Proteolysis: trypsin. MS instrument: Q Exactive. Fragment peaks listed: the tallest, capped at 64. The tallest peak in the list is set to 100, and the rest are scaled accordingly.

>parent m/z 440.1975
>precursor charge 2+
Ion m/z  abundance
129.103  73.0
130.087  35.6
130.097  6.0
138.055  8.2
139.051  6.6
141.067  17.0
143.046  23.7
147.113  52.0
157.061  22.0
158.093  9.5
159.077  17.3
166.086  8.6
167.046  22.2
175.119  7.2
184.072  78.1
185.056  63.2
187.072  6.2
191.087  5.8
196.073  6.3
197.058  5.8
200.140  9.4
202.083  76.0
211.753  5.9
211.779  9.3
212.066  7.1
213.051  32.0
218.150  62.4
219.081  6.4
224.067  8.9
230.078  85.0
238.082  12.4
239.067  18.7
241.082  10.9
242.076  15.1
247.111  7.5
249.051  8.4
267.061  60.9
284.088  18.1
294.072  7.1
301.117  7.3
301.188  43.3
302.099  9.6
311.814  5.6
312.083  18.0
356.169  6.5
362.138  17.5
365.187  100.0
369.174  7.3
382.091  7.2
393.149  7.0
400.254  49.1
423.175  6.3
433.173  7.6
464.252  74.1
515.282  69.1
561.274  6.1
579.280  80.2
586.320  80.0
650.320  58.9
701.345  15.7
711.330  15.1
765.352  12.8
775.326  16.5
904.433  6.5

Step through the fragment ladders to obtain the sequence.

From precursor m/z 440.1975 and charge 2+, the neutral mass comes to 878.380 Da.

Reading from the C-terminal end, the y series starts at water plus a proton (19.018):
y1 147.113: +128.095 = K
y2 218.150: +71.037 = A
y3 365.187: +147.037 = M(+15.99)
y4 464.252: +99.065 = V
y5 579.280: +115.028 = D
y6 650.320: +71.040 = A
y7 765.352: +115.032 = D
Last y ion to MH+: 114.04 = N

b ladder, read from the N-terminal end, beginning with a proton (1.007):
b2 230.078: +229.071 = perhaps D + N (order unknown)
b3 301.117: +71.039 = A

The spectrum matches NDADVM[+15.9949]AK, whose calculated mass is 878.380 Da.

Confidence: almost certain
Assignments: 129.103 -> y1-18; 130.087 -> y1-17; 147.113 -> y1; 159.077 -> internal DA-28; 187.072 -> internal DA; 191.087 -> internal M[+15.9949]A-28; 200.140 -> y2-18; 202.083 -> a2; 212.066 -> b2-18; 213.051 -> b2-17; 218.150 -> y2; 219.081 -> internal M[+15.9949]A; 230.078 -> b2; 247.111 -> internal VM[+15.9949]; 284.088 -> b3-17; 301.117 -> b3; 301.188 -> y3-64; 302.099 -> internal DAD; 362.138 -> internal DVM[+15.9949]; 365.187 -> y3; 400.254 -> y4-64; 433.173 -> internal ADVM[+15.9949]; 464.252 -> y4; 515.282 -> y5-64; 561.274 -> y5-18; 579.280 -> y5; 586.320 -> y6-64; 650.320 -> y6; 701.345 -> y7-64; 765.352 -> y7